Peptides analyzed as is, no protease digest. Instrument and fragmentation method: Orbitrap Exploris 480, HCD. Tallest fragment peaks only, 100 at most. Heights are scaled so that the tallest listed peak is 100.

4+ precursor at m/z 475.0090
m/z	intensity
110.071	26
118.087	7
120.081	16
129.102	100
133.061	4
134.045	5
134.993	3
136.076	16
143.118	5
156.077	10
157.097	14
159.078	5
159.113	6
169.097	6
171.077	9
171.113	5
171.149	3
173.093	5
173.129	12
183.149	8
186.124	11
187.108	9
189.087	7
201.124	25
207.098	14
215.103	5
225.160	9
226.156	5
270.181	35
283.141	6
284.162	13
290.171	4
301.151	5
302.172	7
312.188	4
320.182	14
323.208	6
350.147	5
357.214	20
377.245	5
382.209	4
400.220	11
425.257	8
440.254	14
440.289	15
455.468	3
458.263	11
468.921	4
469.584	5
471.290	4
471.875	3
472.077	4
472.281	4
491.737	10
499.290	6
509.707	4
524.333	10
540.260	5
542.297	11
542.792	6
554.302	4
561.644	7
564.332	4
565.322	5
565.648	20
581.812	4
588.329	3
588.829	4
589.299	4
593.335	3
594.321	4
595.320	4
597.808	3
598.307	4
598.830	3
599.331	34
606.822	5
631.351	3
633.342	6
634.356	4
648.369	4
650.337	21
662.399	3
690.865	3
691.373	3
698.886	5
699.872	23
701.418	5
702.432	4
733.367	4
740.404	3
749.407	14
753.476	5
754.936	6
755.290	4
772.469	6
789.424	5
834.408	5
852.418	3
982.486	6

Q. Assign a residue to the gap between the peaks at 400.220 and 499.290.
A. The separation is 99.070, consistent with valine (V) at residue mass 99.068.

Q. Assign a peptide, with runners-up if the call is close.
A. {"VDGKVVSETNDTKVLRH": "99%"}

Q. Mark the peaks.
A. 110.071 [H immonium]; 699.872 [y12(2+)]; 650.337 [y11(2+)]; 749.407 [y13(2+)]; 400.220 [b4]; 542.297 [y9(2+)]; 524.333 [y4]; 156.077 [y1]; 187.108 [a2]; 561.644 [y15(3+)]; 499.290 [b5]; 377.245 [y6(2+)]; 753.476 [y6]; 301.151 [internal DGK]; 606.822 [y10(2+)]; 215.103 [b2]; 598.307 [y10-NH3(2+)]; 382.209 [b4-H2O]; 290.171 [y7(3+)]; 691.373 [y12-H2O(2+)+i]; 740.404 [y13-H2O(2+)]; 690.865 [y12-H2O(2+)]

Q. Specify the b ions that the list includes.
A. b2, b4 and b5.

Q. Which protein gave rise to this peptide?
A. Keratin, type I cytoskeletal 18 (KRT18, P05783, Homo sapiens), residues 414 to 430.